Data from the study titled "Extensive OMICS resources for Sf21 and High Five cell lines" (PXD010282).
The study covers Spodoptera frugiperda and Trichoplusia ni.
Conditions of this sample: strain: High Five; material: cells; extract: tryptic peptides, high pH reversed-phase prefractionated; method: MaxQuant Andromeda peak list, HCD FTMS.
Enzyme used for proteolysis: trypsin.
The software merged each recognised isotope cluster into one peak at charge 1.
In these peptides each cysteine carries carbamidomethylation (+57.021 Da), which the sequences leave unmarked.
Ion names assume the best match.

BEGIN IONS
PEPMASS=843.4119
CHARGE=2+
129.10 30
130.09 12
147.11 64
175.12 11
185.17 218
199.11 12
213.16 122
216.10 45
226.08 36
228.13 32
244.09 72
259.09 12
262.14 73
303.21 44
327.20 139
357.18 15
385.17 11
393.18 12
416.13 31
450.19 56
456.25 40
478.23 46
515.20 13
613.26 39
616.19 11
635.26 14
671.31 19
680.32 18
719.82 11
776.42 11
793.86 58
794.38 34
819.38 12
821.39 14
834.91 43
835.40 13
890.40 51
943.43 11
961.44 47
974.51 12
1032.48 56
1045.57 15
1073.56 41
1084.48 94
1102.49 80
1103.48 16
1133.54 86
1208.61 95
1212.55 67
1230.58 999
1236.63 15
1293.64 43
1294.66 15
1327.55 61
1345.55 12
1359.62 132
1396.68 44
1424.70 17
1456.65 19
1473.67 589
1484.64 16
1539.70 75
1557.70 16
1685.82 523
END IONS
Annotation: no ion series assigned
Candidates: not identified